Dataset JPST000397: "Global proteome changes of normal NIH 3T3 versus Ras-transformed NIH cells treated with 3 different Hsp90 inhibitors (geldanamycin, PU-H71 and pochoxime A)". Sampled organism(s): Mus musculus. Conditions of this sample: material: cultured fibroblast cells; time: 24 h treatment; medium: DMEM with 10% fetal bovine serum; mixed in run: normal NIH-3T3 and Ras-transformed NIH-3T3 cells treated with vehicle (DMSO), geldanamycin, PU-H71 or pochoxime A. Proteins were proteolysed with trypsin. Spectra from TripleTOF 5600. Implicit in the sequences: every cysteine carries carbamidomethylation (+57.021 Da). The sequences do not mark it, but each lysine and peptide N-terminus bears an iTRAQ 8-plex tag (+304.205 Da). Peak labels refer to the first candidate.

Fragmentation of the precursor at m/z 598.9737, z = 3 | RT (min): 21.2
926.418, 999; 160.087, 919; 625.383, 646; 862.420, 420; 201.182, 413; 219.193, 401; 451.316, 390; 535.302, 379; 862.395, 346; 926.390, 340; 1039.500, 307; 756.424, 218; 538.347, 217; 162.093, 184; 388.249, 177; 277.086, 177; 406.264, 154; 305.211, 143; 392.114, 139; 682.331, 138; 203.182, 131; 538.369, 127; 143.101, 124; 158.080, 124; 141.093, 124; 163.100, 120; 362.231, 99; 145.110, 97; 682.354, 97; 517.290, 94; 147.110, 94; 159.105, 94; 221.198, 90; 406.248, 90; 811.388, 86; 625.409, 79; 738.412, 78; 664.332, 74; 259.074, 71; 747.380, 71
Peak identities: 451.316 [y1 +K] | 538.347 [y2 +S] | 625.383 [y3 +S] | 756.424 [y4 +M] | 406.264 [b1 +T] | 535.302 [b2 +E] | 682.331 [b3 +M[Oxidation]] | 811.388 [b4 +E] | 926.418 [b5 +D] | 1039.500 [b6 +L] | 738.412 [y4-H2O] | 517.290 [b2-H2O] | 664.332 [b3-H2O] | 747.380 [b4-CH4SO] | 259.074 [int(EM[Oxidation]-H2O)] | 277.086 [int(EM[Oxidation])] | 392.114 [int(M[Oxidation]ED)] | 305.211 [cleaved tag]
Ranked matches:
- TEM[Oxidation]EDLMSSK [99%]
Molecular formula: C60[13C]14H127N17[15N]2O27S2
Calculated monoisotopic mass: 1793.9001 Da
Explained intensity: 48%
Taxon: Mus musculus
Observed mass: 1793.899 Da